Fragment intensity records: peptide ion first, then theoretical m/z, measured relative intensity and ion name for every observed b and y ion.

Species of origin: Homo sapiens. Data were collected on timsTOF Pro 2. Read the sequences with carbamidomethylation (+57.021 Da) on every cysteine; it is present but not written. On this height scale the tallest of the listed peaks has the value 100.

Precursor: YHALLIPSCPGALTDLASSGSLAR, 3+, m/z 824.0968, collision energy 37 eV
711.419 | 100 "b6"
598.335 | 75 "b5"
677.358 | 44 "y7"
503.294 | 43 "y5"
976.506 | 40 "y10"
590.326 | 35 "y6"
861.479 | 35 "y9"
697.368 | 34 "b13^2"
372.167 | 33 "b3"
805.406 | 33 "b15^2"
640.826 | 30 "b12^2"
1055.534 | 28 "b9"
576.797 | 28 "b10^2"
359.240 | 24 "y3"
605.308 | 24 "b11^2"
1077.553 | 24 "y11"
897.466 | 24 "b17^2"
747.892 | 21 "b14^2"
1056.525 | 21 "b21^2"
446.272 | 20 "y4"
861.948 | 20 "b16^2"
528.271 | 19 "b9^2"
708.378 | 19 "y15^2"
788.393 | 16 "y16^2"
748.395 | 16 "y8"
485.251 | 15 "b4"
1190.638 | 15 "y12"
1280.646 | 14 "b12"
831.909 | 13 "y17^2"
356.213 | 13 "b6^2"
880.436 | 12 "y18^2"
895.504 | 12 "b8"
1209.609 | 8 "b11"
1085.580 | 4 "y22^2"
984.498 | 3 "b19^2"

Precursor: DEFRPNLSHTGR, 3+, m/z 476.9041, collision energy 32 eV
333.188 | 100 "y3"
380.175 | 97 "b6^2"
548.246 | 84 "b4"
592.818 | 73 "y10^2"
557.279 | 62 "y5"
784.406 | 60 "y7"
759.342 | 26 "b6"
470.247 | 24 "y4"
881.459 | 20 "y8"

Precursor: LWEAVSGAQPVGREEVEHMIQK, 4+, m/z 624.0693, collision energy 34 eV
947.976 | 100 "y17^2"
300.171 | 99 "b2"
776.401 | 89 "y13^2"
785.397 | 86 "y6"
388.255 | 77 "y3"
840.430 | 65 "y14^2"
686.351 | 63 "b6"
599.319 | 60 "b5"
997.510 | 53 "y18^2"
656.355 | 35 "y5"
904.460 | 30 "y16^2"
743.372 | 24 "b7"

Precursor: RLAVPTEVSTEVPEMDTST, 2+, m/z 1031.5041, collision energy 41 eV
780.308 | 100 "y7"
1008.419 | 62 "y9"
879.376 | 61 "y8"
423.172 | 60 "y4"
866.509 | 48 "b8"
440.298 | 45 "b4"
683.255 | 42 "y6"
953.541 | 41 "b9"
1054.589 | 41 "b10"
1508.796 | 36 "b14"
1282.700 | 35 "b12"
341.230 | 33 "b3"
554.213 | 33 "y5"
767.441 | 28 "b7"
1196.499 | 27 "y11"
1183.632 | 24 "b11"
1109.467 | 18 "y10"
638.398 | 6 "b6"

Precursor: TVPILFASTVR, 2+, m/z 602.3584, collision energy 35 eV
793.457 | 100 "y7"
533.304 | 59 "y5"
462.267 | 47 "y4"
1003.594 | 36 "y9"
829.482 | 33 "b8"
680.373 | 29 "y6"
375.235 | 29 "y3"
906.541 | 24 "y8"

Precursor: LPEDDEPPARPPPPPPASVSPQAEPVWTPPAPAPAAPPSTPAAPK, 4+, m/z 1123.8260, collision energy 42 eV
819.946 | 100 "y18^2"
636.851 | 88 "y14^2"
1024.010 | 81 "b20^2"
1427.706 | 81 "b27^2"
552.806 | 79 "y12^2"
936.515 | 77 "y10"
769.422 | 75 "y17^2"
1236.606 | 71 "b24^2"
699.283 | 63 "b6"
1104.605 | 62 "y12"
1478.230 | 49 "b28^2"
912.986 | 44 "y19^2"
865.478 | 42 "y9"
1272.695 | 29 "y14"
1120.527 | 17 "b10"

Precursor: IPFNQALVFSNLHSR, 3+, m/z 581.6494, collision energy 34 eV
626.337 | 100 "y5"
430.722 | 95 "y7^2"
671.351 | 66 "b6"
713.369 | 46 "y6"
472.255 | 41 "b4"
860.437 | 38 "y7"
784.435 | 31 "b7"
399.210 | 29 "y3"
512.294 | 28 "y4"
959.506 | 22 "y8"
1143.627 | 22 "y10"
262.151 | 21 "y2"
313.672 | 21 "y5^2"
600.314 | 18 "b5"
815.428 | 17 "y14^2"
693.368 | 16 "y12^2"
480.257 | 14 "y8^2"
572.317 | 14 "y10^2"
358.213 | 12 "b3"
883.504 | 12 "b8"
1072.590 | 11 "y9"
636.346 | 10 "y11^2"
1385.728 | 5 "y12"
1271.686 | 5 "y11"
1030.572 | 4 "b9"

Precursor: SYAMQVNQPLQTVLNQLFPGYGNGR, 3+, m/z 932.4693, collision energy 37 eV
720.342 | 100 "y7"
794.350 | 91 "b7"
867.411 | 79 "y8"
980.495 | 66 "y9"
322.140 | 63 "b3"
1019.461 | 61 "b9"
360.675 | 59 "y7^2"
1132.546 | 52 "b10"
1361.652 | 50 "b12"
403.205 | 48 "y4"
1108.085 | 47 "y20^2"
937.500 | 45 "y17^2"
1335.680 | 42 "y12"
623.290 | 41 "y6"
1222.596 | 39 "y11"
1460.720 | 39 "b13"
680.307 | 29 "b6"
1260.604 | 28 "b11"
922.409 | 17 "b8"
581.239 | 16 "b5"
1108.553 | 16 "y10"

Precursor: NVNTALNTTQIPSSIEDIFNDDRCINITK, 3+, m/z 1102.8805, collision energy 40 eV
976.973 | 100 "y16^2"
1069.015 | 84 "y18^2"
500.246 | 73 "b5"
1189.586 | 69 "y20^2"
1404.198 | 68 "y24^2"
1267.664 | 62 "b12"
1290.634 | 60 "y22^2"
727.373 | 50 "b7"
1057.527 | 47 "b10"
904.503 | 46 "y7"
828.421 | 45 "b8"
1240.110 | 42 "y21^2"
1347.656 | 40 "y23^2"
613.330 | 36 "b6"
1125.557 | 29 "y19^2"
1170.611 | 19 "b11"
1490.240 | 19 "y26^2"

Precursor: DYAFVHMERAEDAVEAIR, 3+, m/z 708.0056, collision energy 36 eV
813.407 | 100 "y14^2"
732.814 | 97 "b12^2"
695.343 | 92 "y12^2"
488.283 | 91 "y4"
886.941 | 90 "y15^2"
675.301 | 73 "b11^2"
279.098 | 70 "b2"
350.135 | 63 "b3"
565.302 | 63 "y10^2"
658.388 | 63 "y6"
768.333 | 62 "b13^2"
629.823 | 60 "y11^2"
882.388 | 58 "b15^2"
973.495 | 55 "y9"
497.210 | 48 "b8^2"
733.330 | 48 "b6"
763.873 | 46 "y13^2"
451.733 | 45 "y8^2"
596.271 | 43 "b5"
922.460 | 32 "y16^2"
497.203 | 31 "b4"
587.351 | 29 "y5"
773.415 | 17 "y7"

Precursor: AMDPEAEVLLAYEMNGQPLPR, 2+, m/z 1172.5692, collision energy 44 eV
610.367 | 100 "y5"
615.244 | 91 "b6"
1069.523 | 79 "b10"
1275.615 | 65 "y11"
843.355 | 52 "b8"
956.439 | 48 "b9"
781.432 | 45 "y7"
1388.699 | 44 "y12"

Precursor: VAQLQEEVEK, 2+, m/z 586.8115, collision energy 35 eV
375.224 | 100 "y3"
1073.547 | 69 "y9"
299.171 | 54 "b3"
874.452 | 53 "y7"
798.399 | 43 "b7"
761.368 | 39 "y6"
504.266 | 34 "y4"
1002.510 | 33 "y8"
633.309 | 16 "y5"